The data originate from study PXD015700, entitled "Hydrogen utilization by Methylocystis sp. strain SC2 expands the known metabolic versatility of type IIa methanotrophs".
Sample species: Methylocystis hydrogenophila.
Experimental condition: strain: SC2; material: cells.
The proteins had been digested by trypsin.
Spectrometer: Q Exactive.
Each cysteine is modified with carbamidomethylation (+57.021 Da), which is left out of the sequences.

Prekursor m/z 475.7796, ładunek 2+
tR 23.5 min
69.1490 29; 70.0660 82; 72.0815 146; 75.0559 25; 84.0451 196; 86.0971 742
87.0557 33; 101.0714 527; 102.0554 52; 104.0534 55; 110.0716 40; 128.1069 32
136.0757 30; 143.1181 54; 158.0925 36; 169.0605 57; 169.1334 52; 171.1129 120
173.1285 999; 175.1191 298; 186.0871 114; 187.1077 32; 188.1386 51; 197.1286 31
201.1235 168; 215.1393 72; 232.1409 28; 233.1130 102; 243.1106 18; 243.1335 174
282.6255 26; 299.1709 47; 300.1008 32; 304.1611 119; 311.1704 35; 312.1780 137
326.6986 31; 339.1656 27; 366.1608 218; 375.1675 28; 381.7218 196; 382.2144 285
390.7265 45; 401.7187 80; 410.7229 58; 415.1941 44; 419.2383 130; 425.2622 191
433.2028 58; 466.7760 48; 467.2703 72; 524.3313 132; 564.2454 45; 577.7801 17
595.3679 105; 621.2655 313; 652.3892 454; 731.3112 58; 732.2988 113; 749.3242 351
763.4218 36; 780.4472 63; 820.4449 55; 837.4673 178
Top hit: LGQGAVLHR
Conf.: 0.99
Modifications: none
Formula: C41H71N15O11
Monoisotopic mass: 949.5457 Da
Bonds covered: 8 of 8
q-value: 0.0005
Order not shown by the fragments: none
Matched peaks:
69.1490 29 (none); 70.0660 82 (none); 72.0815 146 (imm V); 75.0559 25 (none); 84.0451 196 (imm Q-NH3); 86.0971 742 (imm L/I)
87.0557 33 (none); 101.0714 527 (imm Q); 102.0554 52 (none); 104.0534 55 (none); 110.0716 40 (imm H); 128.1069 32 (none)
136.0757 30 (none); 143.1181 54 (a2+); 158.0925 36 (y1-NH3+); 169.0605 57 (none); 169.1334 52 (none); 171.1129 120 (b2+)
173.1285 999 (none); 175.1191 298 (y1+); 186.0871 114 (internal GQ); 187.1077 32 (none); 188.1386 51 (none); 197.1286 31 (none)
201.1235 168 (none); 215.1393 72 (none); 232.1409 28 (none); 233.1130 102 (none); 243.1106 18 (internal GQG); 243.1335 174 (none)
282.6255 26 (none); 299.1709 47 (b3+); 300.1008 32 (none); 304.1611 119 (none); 311.1704 35 (none); 312.1780 137 (y2+)
326.6986 31 (y6++); 339.1656 27 (b4-NH3+); 366.1608 218 (none); 375.1675 28 (none); 381.7218 196 (none); 382.2144 285 (y7-NH3++)
390.7265 45 (y7++); 401.7187 80 (none); 410.7229 58 (y8-NH3++); 415.1941 44 (none); 419.2383 130 (y8++); 425.2622 191 (y3+)
433.2028 58 (none); 466.7760 48 (precursor-H2O++); 467.2703 72 (precursor-NH3++); 524.3313 132 (y4+); 564.2454 45 (none); 577.7801 17 (none)
595.3679 105 (y5+); 621.2655 313 (none); 652.3892 454 (y6+); 731.3112 58 (none); 732.2988 113 (none); 749.3242 351 (none)
763.4218 36 (y7-NH3+); 780.4472 63 (y7+); 820.4449 55 (y8-NH3+); 837.4673 178 (y8+)